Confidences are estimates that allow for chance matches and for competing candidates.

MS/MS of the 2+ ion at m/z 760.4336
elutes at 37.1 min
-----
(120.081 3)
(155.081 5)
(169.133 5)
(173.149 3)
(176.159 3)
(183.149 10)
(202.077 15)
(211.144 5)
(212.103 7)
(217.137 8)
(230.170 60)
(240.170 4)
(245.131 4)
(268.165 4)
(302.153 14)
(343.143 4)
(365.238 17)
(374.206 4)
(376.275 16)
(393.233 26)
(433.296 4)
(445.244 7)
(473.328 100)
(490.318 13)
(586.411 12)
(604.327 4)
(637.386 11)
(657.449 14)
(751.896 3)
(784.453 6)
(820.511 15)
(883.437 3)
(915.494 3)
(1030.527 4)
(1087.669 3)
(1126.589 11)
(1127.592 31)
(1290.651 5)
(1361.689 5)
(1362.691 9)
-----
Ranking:
1. IMGMGPIYAIPK[+229.1629]: 99%
Molecular formula: C68[13C]4H119N14[15N]O16S2; Calculated mass: 1518.8505 Da; Precursor error: +1.4 ppm; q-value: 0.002; Neutral mass: 1518.853 Da
Labelled peaks: y2 (473.33); tag ion (230.17); y1 (376.28); y5 (820.51); y4 (657.45); b3 (302.15); y3 (586.41); int. PI-CO (183.15); a2 (217.14); int. PIYA (445.24); int. PI (211.14); int. GP (155.08); int. GMGP (343.14); int. PIY (374.21); b2 (245.13); int. GPI (268.17); y8 (1087.67)

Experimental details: organism=Chryseobacterium sp. P567. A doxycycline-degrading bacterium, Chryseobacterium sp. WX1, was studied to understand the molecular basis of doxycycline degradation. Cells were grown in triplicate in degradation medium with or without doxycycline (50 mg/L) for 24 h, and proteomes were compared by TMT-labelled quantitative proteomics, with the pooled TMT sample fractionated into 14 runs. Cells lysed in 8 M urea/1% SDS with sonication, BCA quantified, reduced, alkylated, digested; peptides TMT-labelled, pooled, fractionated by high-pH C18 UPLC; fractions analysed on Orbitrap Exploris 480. Sample details: strain: WX1; material: cells; time: 24 h; medium: doxycycline degradation medium. The proteins were cleaved with trypsin. Spectra from Orbitrap Exploris 480, fragmentation method HCD.